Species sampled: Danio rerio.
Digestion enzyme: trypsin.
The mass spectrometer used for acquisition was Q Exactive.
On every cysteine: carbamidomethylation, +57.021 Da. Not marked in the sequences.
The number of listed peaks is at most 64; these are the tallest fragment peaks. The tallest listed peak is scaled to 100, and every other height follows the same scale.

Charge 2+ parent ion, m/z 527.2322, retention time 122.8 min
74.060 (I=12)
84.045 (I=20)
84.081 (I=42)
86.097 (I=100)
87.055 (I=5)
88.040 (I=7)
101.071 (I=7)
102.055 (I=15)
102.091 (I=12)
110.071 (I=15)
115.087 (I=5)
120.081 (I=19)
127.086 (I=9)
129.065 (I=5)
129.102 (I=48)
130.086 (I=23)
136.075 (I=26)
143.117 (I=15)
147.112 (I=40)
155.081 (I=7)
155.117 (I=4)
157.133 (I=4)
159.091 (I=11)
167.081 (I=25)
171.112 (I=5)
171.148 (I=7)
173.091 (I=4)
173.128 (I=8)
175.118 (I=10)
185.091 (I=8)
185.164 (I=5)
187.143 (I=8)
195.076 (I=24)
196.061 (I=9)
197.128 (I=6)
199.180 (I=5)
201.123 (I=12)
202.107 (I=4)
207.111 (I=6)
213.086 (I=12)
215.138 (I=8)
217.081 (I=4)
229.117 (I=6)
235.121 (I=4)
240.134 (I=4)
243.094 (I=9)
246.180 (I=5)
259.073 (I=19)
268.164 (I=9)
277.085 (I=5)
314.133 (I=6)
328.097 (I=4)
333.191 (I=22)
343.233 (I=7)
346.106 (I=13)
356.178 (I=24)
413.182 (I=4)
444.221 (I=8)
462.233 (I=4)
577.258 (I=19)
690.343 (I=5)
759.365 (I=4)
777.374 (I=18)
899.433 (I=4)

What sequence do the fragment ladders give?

The precursor at m/z 527.2322 with charge 2+ has a neutral mass of 1052.450 Da.

y ladder as read from the C-terminus, with water plus a proton (19.018) as the base:
y1 147.112: +128.094 = K
y2 333.191: +186.079 = W
y3 462.233: +129.042 = E
y4 577.258: +115.025 = D
y5 690.343: +113.085 = L/I
y6 777.374: +87.031 = S
Last y ion to whole peptide (MH+): 276.08 = a gap (could be E + M(+15.99), in either order)

Together the steps give [276.08]SLDEWK, with each open stretch written as its mass. Each L may be isoleucine.

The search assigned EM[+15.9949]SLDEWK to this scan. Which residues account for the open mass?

276.08 Da is EM[+15.9949], whose residues add up to 276.078.
The whole peptide comes to 1052.448 Da, against 1052.450 measured.

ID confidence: confident
Peak annotations:
mz,ion
84.05,immonium E-H2O
84.08,immonium K-NH3
86.10,immonium L/I
88.04,immonium D
102.06,a1+
129.10,y1-H2O+
130.09,y1-NH3+
147.11,y1+
159.09,immonium W
213.09,b2-CH4SO+
259.07,b2-H2O+
277.09,b2+
333.19,y2+
346.11,b3-H2O+
444.22,y3-H2O+
462.23,y3+
577.26,y4+
690.34,y5+
759.37,y6-H2O+
777.37,y6+